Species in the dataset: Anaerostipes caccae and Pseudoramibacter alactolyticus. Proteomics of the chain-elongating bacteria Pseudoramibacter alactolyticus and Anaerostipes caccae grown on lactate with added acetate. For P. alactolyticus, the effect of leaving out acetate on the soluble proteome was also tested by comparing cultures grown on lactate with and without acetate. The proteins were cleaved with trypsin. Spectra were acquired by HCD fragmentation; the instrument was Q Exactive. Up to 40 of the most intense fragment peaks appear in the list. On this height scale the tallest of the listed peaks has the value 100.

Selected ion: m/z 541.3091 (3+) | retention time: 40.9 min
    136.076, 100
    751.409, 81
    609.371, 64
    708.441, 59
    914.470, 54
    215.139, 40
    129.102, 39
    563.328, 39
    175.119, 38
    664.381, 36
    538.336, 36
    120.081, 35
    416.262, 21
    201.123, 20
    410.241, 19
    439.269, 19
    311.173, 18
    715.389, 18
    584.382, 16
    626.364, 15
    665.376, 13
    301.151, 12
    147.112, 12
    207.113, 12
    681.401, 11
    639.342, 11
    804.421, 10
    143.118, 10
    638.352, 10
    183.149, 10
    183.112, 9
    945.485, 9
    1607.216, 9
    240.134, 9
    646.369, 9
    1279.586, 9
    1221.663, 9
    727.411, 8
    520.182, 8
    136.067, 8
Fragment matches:
y1 +R: 175.119
y3 +LQ: 416.262
y4 +F: 563.328
y5 +T: 664.381
y6 +S: 751.409
y7 +Y: 914.470
b6: 538.336
b7 +A: 609.371
b8 +V: 708.441
y5-H2O: 646.369
b14-H2O++: 715.389
a2: 143.118
PAA internal: 240.134
PAAA internal: 311.173
PAAAV internal: 410.241
imm(F): 120.081
imm(Y): 136.076
Assignment: GLKPAAAVYSTFLQR
ID confidence: 99%
Mods: none | Molecular formula: C75H120N20O20 | Bonds covered: 8 of 14 | Protein match: 1-deoxy-D-xylulose-5-phosphate synthase (dxs, B0MDR7) | Position in protein: 383-397